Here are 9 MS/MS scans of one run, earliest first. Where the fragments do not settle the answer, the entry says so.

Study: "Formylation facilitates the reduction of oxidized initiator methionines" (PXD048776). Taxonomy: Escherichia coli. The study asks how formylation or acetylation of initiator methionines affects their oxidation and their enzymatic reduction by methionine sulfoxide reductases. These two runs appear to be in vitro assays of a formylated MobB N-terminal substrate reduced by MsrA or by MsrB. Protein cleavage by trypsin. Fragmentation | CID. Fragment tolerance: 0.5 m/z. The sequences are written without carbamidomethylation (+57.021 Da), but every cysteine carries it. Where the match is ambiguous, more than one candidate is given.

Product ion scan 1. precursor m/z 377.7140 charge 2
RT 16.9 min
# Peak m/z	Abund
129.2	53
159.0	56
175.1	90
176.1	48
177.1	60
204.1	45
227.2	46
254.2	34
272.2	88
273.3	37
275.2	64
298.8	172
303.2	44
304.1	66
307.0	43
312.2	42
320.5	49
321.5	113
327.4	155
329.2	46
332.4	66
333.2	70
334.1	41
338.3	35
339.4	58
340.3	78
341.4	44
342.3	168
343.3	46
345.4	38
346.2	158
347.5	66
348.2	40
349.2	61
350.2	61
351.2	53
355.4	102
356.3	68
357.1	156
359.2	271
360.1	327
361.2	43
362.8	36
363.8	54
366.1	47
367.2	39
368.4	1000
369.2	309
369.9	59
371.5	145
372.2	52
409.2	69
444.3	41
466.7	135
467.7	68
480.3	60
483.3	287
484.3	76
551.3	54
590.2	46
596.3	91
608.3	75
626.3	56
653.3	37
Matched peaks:
204.1: y2
275.2: y3
346.2: y4
483.3: y5
596.3: y6
298.8: y6++
653.3: y7
327.4: y7++
159.0: b2
272.2: b3
409.2: b4
480.3: b5
551.3: b6
608.3: b7
254.2: b3-H2O
368.4: precursor-H2O++
484.3: y5 iso1
Peptide matches:
  TGLHAAGK, firm
Cleavages seen: 7 of 7 | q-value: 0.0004 | Protein match: 1-phosphofructokinase (fruK, P0AEX1)

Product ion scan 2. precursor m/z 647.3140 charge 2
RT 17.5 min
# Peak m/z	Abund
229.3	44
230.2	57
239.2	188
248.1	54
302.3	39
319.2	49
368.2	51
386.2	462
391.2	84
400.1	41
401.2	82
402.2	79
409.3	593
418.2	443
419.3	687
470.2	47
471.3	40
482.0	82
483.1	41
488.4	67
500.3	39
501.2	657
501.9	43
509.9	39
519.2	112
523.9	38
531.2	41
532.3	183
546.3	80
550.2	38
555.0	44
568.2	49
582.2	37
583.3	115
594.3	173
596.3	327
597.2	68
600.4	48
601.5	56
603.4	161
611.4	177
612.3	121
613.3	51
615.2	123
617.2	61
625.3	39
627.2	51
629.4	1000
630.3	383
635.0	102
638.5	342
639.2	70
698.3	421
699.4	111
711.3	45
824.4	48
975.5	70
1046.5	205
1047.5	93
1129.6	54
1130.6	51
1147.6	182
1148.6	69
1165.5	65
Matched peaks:
248.1: y2
319.2: y3
596.3: y5
711.3: y6
824.4: y7
470.2: b4
583.3: b5
698.3: b6
975.5: b8
1046.5: b9
1147.6: b10
230.2: y2-H2O
302.3: y3-NH3
1129.6: b10-H2O
638.5: precursor-H2O++
597.2: y5 iso1
699.4: b6 iso1
1047.5: b9 iso1
1148.6: b10 iso1
Peptide matches:
  ANQRLDNM(+31.99)ATK, good
Cleavages seen: 6 of 10 | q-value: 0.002 | Protein match: Major outer membrane lipoprotein Lpp (lpp, P69778)

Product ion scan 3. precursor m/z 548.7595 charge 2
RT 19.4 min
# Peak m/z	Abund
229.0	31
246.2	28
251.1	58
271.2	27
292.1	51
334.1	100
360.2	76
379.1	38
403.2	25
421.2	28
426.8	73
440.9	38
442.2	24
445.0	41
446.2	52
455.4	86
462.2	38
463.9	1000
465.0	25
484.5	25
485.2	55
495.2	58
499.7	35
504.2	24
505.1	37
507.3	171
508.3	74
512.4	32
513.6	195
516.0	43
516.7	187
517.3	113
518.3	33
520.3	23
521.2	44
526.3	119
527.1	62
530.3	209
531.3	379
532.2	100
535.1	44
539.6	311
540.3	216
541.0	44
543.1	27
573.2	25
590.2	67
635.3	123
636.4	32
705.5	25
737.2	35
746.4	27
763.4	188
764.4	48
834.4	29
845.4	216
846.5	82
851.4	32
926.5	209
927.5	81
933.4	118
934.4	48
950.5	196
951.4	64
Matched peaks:
246.2: y2
360.2: y3
507.3: y4
635.3: y5
763.4: y6
926.5: y7
463.9: y7++
520.3: y8++
334.1: b3
462.2: b4
590.2: b5
737.2: b6
851.4: b7
950.5: b8
746.4: y6-NH3
573.2: b5-NH3
834.4: b7-NH3
933.4: b8-NH3
539.6: precursor-H2O++
508.3: y4 iso1
636.4: y5 iso1
764.4: y6 iso1
927.5: y7 iso1
934.4: b8-NH3 iso1
951.4: b8 iso1
Peptide matches:
  GIM(+31.99)QQM(+15.99)NVK, good
Cleavages seen: 8 of 8 | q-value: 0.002 | Protein match: Uronate isomerase (uxaC, Q8XAI7)

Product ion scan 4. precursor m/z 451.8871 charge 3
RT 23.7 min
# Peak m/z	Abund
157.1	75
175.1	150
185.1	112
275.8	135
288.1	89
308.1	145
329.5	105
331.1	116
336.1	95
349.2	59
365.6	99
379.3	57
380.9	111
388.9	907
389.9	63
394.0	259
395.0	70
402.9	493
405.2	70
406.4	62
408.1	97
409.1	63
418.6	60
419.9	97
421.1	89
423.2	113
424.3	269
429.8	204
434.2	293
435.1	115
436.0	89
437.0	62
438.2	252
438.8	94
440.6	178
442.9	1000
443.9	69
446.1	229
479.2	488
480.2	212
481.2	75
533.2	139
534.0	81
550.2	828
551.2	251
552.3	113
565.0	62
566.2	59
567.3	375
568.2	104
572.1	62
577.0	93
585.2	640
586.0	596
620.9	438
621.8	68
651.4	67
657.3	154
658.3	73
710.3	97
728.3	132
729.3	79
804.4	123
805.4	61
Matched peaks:
408.1: y3
479.2: y4
550.2: y5
275.8: y5++
349.2: y6++
585.2: y10++
620.9: y11++
185.1: b2
657.3: b6
329.5: b6++
804.4: b7
402.9: b7++
438.2: b8++
533.2: y5-NH3
157.1: a2
446.1: precursor-H2O+++
480.2: y4 iso1
551.2: y5 iso1
658.3: b6 iso1
805.4: b7 iso1
Peptide matches:
  LADKNDFAAM(+15.99)NK, firm
Cleavages seen: 6 of 11 | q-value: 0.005 | Protein match: RutC family protein YoaB (yoaB, P0AEB7)

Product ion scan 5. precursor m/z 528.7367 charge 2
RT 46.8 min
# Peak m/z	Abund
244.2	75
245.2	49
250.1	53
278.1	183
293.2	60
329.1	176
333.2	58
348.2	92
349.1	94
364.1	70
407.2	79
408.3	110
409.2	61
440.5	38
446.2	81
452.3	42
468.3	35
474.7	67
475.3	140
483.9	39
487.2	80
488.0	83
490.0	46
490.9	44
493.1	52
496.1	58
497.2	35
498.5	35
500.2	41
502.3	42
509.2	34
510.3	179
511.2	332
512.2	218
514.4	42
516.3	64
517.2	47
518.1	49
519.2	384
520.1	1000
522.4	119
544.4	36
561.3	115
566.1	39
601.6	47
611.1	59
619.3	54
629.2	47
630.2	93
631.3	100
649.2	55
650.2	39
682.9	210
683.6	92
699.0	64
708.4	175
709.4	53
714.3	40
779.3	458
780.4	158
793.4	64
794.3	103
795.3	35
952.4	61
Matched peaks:
333.2: y3
446.2: y4
561.3: y5
708.4: y6
779.3: y7
278.1: b2
349.1: b3
496.1: b4
611.1: b5
250.1: a2
520.1: precursor-H2O++
709.4: y6 iso1
780.4: y7 iso1
Peptide matches:
  NM(+31.99)AFDLGEK, good
Cleavages seen: 5 of 8 | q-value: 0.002 | Protein match: 7alpha-hydroxysteroid dehydrogenase (hdhA, P0AET9)

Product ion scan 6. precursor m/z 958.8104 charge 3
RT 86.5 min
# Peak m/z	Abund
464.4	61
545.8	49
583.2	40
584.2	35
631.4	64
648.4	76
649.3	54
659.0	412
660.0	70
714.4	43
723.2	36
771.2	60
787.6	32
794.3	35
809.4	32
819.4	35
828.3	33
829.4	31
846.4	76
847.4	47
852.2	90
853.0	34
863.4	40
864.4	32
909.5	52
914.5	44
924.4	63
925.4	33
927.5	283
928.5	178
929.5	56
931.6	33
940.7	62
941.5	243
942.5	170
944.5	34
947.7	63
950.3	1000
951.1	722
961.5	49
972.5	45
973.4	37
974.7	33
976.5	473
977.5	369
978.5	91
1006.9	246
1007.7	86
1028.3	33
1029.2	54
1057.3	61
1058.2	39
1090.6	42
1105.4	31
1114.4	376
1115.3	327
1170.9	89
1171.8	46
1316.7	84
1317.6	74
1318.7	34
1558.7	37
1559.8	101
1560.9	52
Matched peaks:
927.5: y8
1090.6: y9
545.8: y9++
1316.7: y11
659.0: y11++
852.2: y14++
950.3: y16++
1006.9: y17++
1114.4: y19++
1170.9: y20++
648.4: b6
863.4: b8
976.5: b9
1558.7: b14
909.5: y8-H2O
631.4: b6-NH3
846.4: b8-NH3
819.4: b15-H2O++
847.4: b8-NH3 iso1
928.5: y8 iso1
977.5: b9 iso1
1317.6: y11 iso1
Peptide matches:
  GISNYINTIPVEEQPEYPGNLELER, firm
Cleavages seen: 8 of 24 | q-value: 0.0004 | Protein match: Pyruvate dehydrogenase E1 component (aceE, P0AFG9)

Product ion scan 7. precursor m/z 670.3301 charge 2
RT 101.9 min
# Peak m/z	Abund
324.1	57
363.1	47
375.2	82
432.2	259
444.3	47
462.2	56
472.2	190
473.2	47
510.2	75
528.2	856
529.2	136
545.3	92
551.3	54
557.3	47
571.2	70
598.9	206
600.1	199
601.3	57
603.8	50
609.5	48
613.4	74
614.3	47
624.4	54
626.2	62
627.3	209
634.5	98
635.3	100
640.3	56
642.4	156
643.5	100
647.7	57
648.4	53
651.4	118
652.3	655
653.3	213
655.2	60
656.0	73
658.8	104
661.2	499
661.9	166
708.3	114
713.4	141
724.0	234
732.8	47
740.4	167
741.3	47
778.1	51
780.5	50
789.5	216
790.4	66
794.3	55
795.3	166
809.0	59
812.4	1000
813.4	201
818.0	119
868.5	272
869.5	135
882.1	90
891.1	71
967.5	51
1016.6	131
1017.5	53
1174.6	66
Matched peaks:
324.1: y3
528.2: y5
627.3: y6
740.4: y7
868.5: y8
967.5: y9
472.2: b5
600.1: b6
713.4: b7
812.4: b8
869.5: b9
1016.6: b10
1174.6: b12
510.2: y5-H2O
794.3: b8-H2O
795.3: b8-NH3
444.3: a5
661.2: precursor-H2O++
473.2: b5 iso1
529.2: y5 iso1
741.3: y7 iso1
813.4: b8 iso1
1017.5: b10 iso1
Peptide matches:
  EGDAVQLVGFGTF, firm
Cleavages seen: 8 of 12 | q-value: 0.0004 | Protein match: DNA-binding protein HU-alpha (hupA, P0ACF2)

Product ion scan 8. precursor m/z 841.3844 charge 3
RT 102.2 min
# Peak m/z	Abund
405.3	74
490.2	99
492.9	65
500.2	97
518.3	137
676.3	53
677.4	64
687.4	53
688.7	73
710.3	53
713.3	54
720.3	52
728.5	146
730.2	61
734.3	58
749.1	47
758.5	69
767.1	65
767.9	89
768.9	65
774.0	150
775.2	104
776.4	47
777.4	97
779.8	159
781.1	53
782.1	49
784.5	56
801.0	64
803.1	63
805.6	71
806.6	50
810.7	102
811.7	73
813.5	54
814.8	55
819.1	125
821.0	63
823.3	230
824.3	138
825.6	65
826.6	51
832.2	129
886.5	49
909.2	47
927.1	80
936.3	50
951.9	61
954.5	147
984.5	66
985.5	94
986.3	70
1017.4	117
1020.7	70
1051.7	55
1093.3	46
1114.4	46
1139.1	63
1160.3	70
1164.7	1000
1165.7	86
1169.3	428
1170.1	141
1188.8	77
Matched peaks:
984.5: y8
767.1: y14++
Peptide matches:
  AIPDDLYEASAM(+15.99)DGAGPFQNFFK at M+2, speculative

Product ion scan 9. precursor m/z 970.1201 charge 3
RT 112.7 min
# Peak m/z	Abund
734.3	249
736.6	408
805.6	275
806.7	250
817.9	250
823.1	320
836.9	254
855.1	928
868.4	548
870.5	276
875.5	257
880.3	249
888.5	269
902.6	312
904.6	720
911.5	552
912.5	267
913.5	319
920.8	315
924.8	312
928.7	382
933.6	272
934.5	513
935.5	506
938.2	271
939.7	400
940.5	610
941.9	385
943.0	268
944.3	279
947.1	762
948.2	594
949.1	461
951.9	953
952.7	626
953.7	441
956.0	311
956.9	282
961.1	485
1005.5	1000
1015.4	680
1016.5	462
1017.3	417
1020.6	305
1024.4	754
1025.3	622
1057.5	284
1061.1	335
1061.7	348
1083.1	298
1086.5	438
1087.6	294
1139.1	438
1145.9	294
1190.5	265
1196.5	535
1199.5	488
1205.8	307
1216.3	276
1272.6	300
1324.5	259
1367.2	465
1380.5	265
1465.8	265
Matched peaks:
868.4: y7
1015.4: y8
1086.5: y9
1199.5: y10
1196.5: b11
1380.5: b13
734.3: b14++
855.1: b16++
911.5: b17++
947.1: b18++
1020.6: b19++
1367.2: b25++
938.2: b18-H2O++
1016.5: y8 iso1
1087.6: y9 iso1
Peptide matches:
  EGEGYTTDETLLASQILAFCEGM(+15.99)LSR at M+1, good
Cleavages seen: 8 of 25 | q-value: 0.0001 | Protein match: Nucleoid occlusion factor SlmA (slmA, Q8X580)